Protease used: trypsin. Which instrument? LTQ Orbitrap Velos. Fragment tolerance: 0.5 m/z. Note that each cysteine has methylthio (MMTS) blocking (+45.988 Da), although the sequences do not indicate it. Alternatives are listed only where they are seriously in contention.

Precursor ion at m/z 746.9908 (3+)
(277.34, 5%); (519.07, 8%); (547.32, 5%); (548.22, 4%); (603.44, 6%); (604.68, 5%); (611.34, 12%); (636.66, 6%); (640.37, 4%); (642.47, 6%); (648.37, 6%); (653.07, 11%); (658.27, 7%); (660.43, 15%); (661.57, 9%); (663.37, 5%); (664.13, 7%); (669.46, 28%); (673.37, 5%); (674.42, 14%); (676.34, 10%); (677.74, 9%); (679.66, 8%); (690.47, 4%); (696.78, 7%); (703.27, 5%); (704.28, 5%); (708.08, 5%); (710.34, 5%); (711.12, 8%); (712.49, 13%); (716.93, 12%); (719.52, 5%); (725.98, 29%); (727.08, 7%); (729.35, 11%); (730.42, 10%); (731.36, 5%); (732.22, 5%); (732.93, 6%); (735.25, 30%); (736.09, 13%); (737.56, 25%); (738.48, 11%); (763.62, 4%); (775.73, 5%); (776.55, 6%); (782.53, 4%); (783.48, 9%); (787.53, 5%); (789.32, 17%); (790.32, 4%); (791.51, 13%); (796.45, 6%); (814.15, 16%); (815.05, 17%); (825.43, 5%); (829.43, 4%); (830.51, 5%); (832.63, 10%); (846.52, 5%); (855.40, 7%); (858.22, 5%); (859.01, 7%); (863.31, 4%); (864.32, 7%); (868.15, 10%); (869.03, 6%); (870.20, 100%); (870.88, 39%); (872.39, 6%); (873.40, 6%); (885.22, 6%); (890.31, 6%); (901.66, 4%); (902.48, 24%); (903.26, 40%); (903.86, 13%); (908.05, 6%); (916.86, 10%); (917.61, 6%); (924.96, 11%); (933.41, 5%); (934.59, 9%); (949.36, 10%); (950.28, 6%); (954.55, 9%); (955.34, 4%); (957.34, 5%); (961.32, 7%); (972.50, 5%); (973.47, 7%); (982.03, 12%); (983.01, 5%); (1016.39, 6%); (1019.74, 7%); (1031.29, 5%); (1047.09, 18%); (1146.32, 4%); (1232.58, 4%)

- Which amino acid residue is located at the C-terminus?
  That is lysine (K).

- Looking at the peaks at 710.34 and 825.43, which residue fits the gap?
  The gap equals 115.09 and corresponds to aspartate (D), which has a residue mass of 115.03.

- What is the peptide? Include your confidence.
  1. AEAEEQMIEDGPNDVGEMFK (prob. 99%)

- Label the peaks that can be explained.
  - y10++, 547.32
- y5, 611.34
- b6, 658.27
- y12-H2O++, 660.43
- y12++, 669.46
- y6, 710.34
- y13-H2O++, 716.93
- y13++, 725.98
- b7, 789.32
- b7 isotope, 790.32
- y14++, 791.51
- b15++, 815.05
- y7, 825.43
- y15++, 855.40
- b8, 902.48
- b19++, 1047.09

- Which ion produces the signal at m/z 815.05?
  The ion b15++ accounts for m/z 815.05: the first 15 residues (AEAEEQMIEDGPNDV), charge 2+.